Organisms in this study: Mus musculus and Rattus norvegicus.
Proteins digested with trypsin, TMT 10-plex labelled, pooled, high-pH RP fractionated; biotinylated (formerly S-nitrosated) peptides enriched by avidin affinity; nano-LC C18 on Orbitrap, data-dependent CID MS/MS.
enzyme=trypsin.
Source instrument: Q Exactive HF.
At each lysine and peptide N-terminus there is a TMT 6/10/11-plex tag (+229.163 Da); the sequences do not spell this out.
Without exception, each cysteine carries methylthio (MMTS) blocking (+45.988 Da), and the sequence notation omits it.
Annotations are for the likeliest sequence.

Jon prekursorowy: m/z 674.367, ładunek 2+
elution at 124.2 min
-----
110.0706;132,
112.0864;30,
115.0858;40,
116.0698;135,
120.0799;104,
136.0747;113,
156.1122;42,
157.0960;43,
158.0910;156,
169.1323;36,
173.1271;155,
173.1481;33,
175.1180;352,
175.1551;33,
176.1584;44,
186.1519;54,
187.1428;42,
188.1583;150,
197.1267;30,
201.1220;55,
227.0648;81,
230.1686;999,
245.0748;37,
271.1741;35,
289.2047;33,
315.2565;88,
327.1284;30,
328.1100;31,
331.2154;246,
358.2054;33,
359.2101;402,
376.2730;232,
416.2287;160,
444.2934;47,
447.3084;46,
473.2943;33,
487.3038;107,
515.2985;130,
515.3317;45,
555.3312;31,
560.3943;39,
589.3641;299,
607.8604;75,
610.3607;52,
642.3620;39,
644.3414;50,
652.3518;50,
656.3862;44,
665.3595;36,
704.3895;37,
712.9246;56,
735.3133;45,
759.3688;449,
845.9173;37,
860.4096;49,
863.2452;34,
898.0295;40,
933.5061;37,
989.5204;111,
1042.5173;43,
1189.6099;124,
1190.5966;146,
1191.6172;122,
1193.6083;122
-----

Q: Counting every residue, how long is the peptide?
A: The peptide has 10 residues.

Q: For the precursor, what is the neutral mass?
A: The value is 1346.719 Da, the product of (m/z − 1.00728) and 2.

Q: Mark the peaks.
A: 112.0864 [immonium R-NH3]; 158.0910 [y1-NH3]; 175.1180 [y1]; 230.1686 [cleaved tag]; 271.1741 [y2-NH3]; 331.2154 [a1]; 358.2054 [y3-NH3]; 359.2101 [b1]; 416.2287 [b2]; 487.3038 [a3]; 515.2985 [b3]; 589.3641 [y5]; 644.3414 [b4]; 665.3595 [p-H2O++]; 704.3895 [y6]; 759.3688 [b5]; 860.4096 [b6]; 989.5204 [y9]; 1042.5173 [b8-H2O]

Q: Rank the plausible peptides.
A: EGVEDTLSLR (0.99)